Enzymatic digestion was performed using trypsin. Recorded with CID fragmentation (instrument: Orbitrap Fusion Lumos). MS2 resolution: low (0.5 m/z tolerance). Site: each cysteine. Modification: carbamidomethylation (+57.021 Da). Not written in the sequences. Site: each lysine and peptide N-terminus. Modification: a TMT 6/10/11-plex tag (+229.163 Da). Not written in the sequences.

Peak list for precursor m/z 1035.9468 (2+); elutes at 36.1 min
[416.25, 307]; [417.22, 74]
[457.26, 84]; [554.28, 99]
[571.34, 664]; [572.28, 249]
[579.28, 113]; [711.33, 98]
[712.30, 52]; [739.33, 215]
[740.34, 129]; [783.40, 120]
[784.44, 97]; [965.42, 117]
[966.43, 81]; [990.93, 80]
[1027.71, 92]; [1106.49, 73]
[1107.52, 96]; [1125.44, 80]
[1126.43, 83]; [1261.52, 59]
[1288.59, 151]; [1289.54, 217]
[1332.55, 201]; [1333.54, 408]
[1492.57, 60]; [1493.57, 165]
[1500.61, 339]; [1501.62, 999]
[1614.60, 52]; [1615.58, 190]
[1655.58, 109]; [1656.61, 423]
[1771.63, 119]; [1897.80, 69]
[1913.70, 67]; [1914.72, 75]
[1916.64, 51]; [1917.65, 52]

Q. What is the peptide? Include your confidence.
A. ADYCPECYPDNPANR
ID confidence: 0.99

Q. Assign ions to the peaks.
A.
ion	m/z
b2	416.25
b2 isotope	417.22
y4	457.26
y5	571.34
y5 isotope	572.28
b3	579.28
a4	711.33
b4	739.33
b4 isotope	740.34
y7	783.40
b6	965.42
b6 isotope	966.43
prec-17^2	1027.71
y9	1106.49
b7-18	1107.52
b7	1125.44
b8	1288.59
y11	1332.55
y12	1492.57
b10	1500.61
b11	1614.60
y13	1655.58

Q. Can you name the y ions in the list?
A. y4, y5, y7, y9, y11, y12 and y13.

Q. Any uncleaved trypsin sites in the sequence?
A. No.

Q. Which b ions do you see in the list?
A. b2, b3, b4, b6, b7, b8, b10 and b11.